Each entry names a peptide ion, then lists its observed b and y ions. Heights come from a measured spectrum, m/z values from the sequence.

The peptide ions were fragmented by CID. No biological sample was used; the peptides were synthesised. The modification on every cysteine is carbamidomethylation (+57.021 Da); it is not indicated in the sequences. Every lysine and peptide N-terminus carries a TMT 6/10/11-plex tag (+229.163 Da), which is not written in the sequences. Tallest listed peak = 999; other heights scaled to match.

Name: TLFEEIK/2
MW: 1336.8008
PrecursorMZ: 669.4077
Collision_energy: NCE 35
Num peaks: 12
331.218 430 b1
376.276 699 y1
444.302 739 b2
489.360 679 y2
591.370 569 b3
618.402 569 y3
720.413 460 b4
747.445 480 y4
849.456 619 b5
894.513 999 y5
962.540 370 b6
1007.597 509 y6

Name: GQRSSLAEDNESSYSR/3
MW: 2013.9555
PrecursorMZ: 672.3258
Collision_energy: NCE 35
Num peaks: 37
262.151 20 y2
286.179 50 b3 2+
287.192 10 b1
329.695 20 b4 2+
364.664 10 y6 2+
373.211 40 b5 2+
415.250 30 b2
421.686 10 y7 2+
425.214 30 y3
429.753 60 b6 2+
465.272 110 b7 2+
512.246 60 y4
529.793 260 b8 2+
543.720 10 y9 2+
579.239 10 y10 2+
587.307 999 b9 2+
599.278 330 y5
635.781 30 y11 2+
644.328 170 b10 2+
658.383 20 b4
708.849 350 b11 2+
728.321 150 y6
752.365 80 b12 2+
795.881 110 b13 2+
842.364 609 y7
858.500 20 b6
877.413 110 b14 2+
920.929 130 b15 2+
929.537 220 b7
957.391 180 y8
1058.579 10 b8
1086.433 70 y9
1157.471 60 y10
1173.606 10 b9
1270.555 10 y11
1357.587 20 y12
1444.619 20 y13

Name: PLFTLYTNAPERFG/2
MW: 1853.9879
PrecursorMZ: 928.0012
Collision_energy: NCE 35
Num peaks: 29
327.223 30 b1
379.209 180 y3
440.307 470 b2
446.220 30 y8 2+
508.251 40 y4
527.751 100 y9 2+
584.293 80 y10 2+
587.375 579 b3
605.304 460 y5
634.817 10 y11 2+
676.341 320 y6
688.423 539 b4
708.351 10 y12 2+
764.893 60 y13 2+
790.384 300 y7
801.507 659 b5
816.951 899 b12 2+
890.485 859 b13 2+
891.432 969 y8
964.570 470 b6
1054.495 649 y9
1065.618 210 b7
1167.579 480 y10
1179.661 370 b8
1250.698 999 b9
1268.627 969 y11
1415.695 579 y12
1476.794 120 b11
1528.779 150 y13

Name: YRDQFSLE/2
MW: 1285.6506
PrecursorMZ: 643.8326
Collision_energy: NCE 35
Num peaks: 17
261.145 100 y2
348.177 30 y3
393.234 50 b1
396.714 140 b4 2+
447.719 30 y7 2+
470.248 150 b5 2+
495.245 30 y4
513.764 999 b6 2+
549.335 70 b2
570.306 659 b7 2+
623.304 200 y5
664.362 669 b3
792.420 50 b4
894.432 70 y7
939.489 90 b5
1026.521 160 b6
1139.605 50 b7

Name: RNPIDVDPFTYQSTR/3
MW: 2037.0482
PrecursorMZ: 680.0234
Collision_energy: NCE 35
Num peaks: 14
355.729 10 b4 2+
413.243 320 b5 2+
462.777 20 b6 2+
491.257 20 y4
500.314 30 b2
520.290 999 b7 2+
568.817 10 b8 2+
642.351 20 b9 2+
654.321 20 y5
755.368 20 y6
825.478 10 b5
999.489 340 y8
1039.573 20 b7
1213.585 50 y10

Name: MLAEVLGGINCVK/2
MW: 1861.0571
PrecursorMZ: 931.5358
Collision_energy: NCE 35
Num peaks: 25
361.211 180 b1
376.276 210 y1
474.295 230 b2
475.344 110 y2
545.332 230 b3
635.375 110 y3
674.374 709 b4
694.892 20 y11 2+
749.418 370 y4
773.443 749 b5
862.502 100 y5
886.527 829 b6
919.523 210 y6
943.548 210 b7
976.545 999 y7
1000.570 180 b8
1089.629 629 y8
1113.654 220 b9
1188.697 330 y9
1227.697 90 b10
1317.740 200 y10
1387.728 70 b11
1388.777 270 y11
1486.796 140 b12
1501.861 160 y12

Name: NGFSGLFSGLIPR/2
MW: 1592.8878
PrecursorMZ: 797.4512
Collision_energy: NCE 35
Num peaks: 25
272.172 290 y2
344.213 330 b1
385.256 90 y3
401.235 310 b2
498.340 40 y4
548.303 480 b3
555.361 170 y5
597.338 20 y11 2+
625.848 20 y12 2+
635.335 290 b4
642.393 290 y6
692.357 400 b5
789.462 999 y7
805.441 519 b6
902.546 140 y8
952.509 310 b7
959.567 480 y9
1039.541 160 b8
1046.599 819 y10
1096.562 470 b9
1193.668 270 y11
1209.646 779 b10
1250.689 619 y12
1322.731 789 b11
1419.783 150 b12

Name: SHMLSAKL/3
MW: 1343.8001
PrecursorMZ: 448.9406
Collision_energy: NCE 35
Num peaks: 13
227.634 55 b2 2+
293.154 472 b3 2+
349.696 666 b4 2+
380.760 55 y5 2+
393.212 277 b5 2+
428.731 139 b6 2+
454.261 416 b2
489.360 388 y2
560.397 305 y3
585.302 388 b3
647.429 999 y4
698.386 28 b4
760.513 111 y5

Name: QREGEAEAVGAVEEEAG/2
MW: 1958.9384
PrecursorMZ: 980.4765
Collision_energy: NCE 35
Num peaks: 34
358.229 40 b1
405.162 10 y4
514.330 50 b2
534.204 20 y5
550.780 90 b8 2+
600.315 140 b9 2+
628.825 130 b10 2+
633.273 20 y6
643.372 70 b3
664.344 310 b11 2+
700.394 90 b4
704.310 20 y7
713.878 450 b12 2+
761.331 50 y8
778.399 809 b13 2+
801.866 20 y16 2+
829.437 300 b5
842.921 440 b14 2+
860.400 40 y9
900.474 90 b6
907.442 899 b15 2+
931.437 40 y10
942.960 999 b16 2+
1029.516 270 b7
1100.553 200 b8
1131.516 20 y12
1199.622 480 b9
1256.643 80 b10
1317.580 10 y14
1327.680 180 b11
1426.749 180 b12
1555.791 60 b13
1602.724 30 y16
1684.834 40 b14

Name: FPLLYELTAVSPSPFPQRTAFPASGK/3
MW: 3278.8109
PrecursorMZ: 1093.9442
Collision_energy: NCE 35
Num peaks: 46
376.276 30 y1
377.239 110 b1
433.297 40 y2
474.291 20 b2
520.329 40 y3
587.375 80 b3
591.366 20 y4
688.419 240 y5
694.896 60 y11 2+
700.460 150 b4
768.430 10 y12 2+
816.957 80 y13 2+
835.488 120 y6
860.473 20 y14 2+
863.523 100 b5
906.525 50 y7
908.999 290 y15 2+
952.515 350 y16 2+
992.565 180 b6
1002.049 110 y17 2+
1007.572 60 y8
1037.568 170 y18 2+
1105.650 60 b7
1137.130 30 b18 2+
1144.634 230 y20 2+
1163.673 30 y9
1187.654 20 b19 2+
1206.697 60 b8
1209.155 190 y21 2+
1223.173 80 b20 2+
1277.734 40 b9
1290.687 290 y22 2+
1291.732 100 y10
1296.707 140 b21 2+
1347.229 40 y23 2+
1376.803 110 b10
1380.752 30 b23 2+
1388.785 50 y11
1403.771 40 y24 2+
1424.268 10 b24 2+
1452.297 999 y25 2+
1463.835 50 b11
1632.906 30 y13
1719.938 10 y14
1816.991 70 y15
1904.023 60 y16

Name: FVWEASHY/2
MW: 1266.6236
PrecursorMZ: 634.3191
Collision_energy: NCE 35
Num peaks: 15
319.140 290 y2
377.239 70 b1
396.669 60 y6 2+
406.172 110 y3
476.307 150 b2
477.209 210 y4
543.782 709 b7 2+
606.252 50 y5
662.386 120 b3
791.429 470 b4
792.331 300 y6
862.466 519 b5
891.400 30 y7
949.498 999 b6
1086.557 10 b7

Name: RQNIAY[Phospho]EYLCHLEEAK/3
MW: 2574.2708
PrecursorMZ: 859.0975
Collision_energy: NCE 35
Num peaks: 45
288.681 10 y3 2+
314.690 20 b3 2+
353.203 10 y4 2+
371.232 10 b4 2+
376.276 250 y1
386.271 40 b1
406.751 50 b5 2+
409.745 30 y5 2+
447.313 310 y2
478.274 140 y6 2+
514.330 30 b2
528.265 80 b6 2+
558.289 230 y7 2+
576.355 380 y3
592.787 210 b7 2+
614.831 50 y8 2+
628.373 90 b3
674.318 400 b8 2+
696.363 150 y9 2+
705.398 999 y4
730.860 180 b9 2+
741.457 120 b4
760.884 60 y10 2+
810.876 350 b10 2+
812.494 120 b5
818.482 819 y5
879.405 519 b11 2+
882.399 80 y11 2+
917.918 90 y12 2+
935.947 440 b12 2+
955.541 280 y6
974.460 60 y13 2+
1000.469 420 b13 2+
1031.481 40 y14 2+
1055.524 60 b6
1064.990 370 b14 2+
1095.511 10 y15 2+
1100.508 260 b15 2+
1115.572 240 y7
1184.566 120 b7
1228.656 70 y8
1347.630 60 b8
1391.719 20 y9
1460.714 130 b9
1620.744 30 b10

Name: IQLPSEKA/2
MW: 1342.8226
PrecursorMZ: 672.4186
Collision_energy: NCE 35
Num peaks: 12
343.254 250 b1
447.313 190 y2
471.313 569 b2
576.355 140 y3
584.397 500 b3
627.895 420 b7 2+
663.387 290 y4
760.440 999 y5
768.482 20 b5
873.524 240 y6
897.524 130 b6
1001.583 270 y7

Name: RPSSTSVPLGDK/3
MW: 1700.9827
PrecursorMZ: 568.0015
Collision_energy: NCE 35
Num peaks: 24
285.682 10 b3 2+
329.198 10 b4 2+
331.208 20 y4 2+
376.276 509 y1
379.734 709 y5 2+
386.271 30 b1
423.238 380 b6 2+
429.268 30 y6 2+
472.784 999 y7 2+
483.324 20 b2
491.303 110 y2
521.298 350 b8 2+
523.308 20 y8 2+
548.324 829 y3
577.840 130 b9 2+
606.351 90 b10 2+
657.388 100 b4
658.867 20 y11 2+
661.408 300 y4
663.864 410 b11 2+
758.436 979 b5
845.468 120 b6
857.529 30 y6
944.536 589 b7